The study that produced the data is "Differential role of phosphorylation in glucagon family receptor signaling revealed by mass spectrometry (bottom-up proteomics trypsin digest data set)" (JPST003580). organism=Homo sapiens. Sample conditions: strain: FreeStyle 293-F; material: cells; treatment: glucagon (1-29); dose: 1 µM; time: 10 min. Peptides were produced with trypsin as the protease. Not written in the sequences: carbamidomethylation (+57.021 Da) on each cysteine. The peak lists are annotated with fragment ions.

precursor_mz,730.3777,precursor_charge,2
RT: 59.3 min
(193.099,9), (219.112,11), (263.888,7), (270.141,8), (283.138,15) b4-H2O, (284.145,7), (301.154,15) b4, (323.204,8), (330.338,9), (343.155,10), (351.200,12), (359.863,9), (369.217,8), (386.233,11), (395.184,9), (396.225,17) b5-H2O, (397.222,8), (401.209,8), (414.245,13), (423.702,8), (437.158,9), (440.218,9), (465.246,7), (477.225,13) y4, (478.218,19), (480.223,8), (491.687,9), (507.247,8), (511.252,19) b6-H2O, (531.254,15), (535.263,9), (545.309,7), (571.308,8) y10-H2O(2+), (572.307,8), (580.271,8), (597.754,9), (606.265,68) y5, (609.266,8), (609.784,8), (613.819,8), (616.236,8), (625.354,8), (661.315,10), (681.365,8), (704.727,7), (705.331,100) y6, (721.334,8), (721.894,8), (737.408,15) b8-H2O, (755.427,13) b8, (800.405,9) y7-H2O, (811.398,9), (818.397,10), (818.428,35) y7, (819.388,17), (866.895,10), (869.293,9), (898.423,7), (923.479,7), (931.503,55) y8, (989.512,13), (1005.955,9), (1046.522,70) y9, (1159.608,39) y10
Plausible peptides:
1) AGATLDLLVENMGR, 0.99
Modified residues: none | Mass error: -6.3 ppm | Matched intensity: 52% | Cleavages seen: 7 of 13 | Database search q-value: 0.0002 | Protein: Beta-galactosidase (GLB1, P16278) | Protein positions: 469-482 | Observed mass: 1458.741 Da | Residues the ladder does not order: A1-T4, N11-R14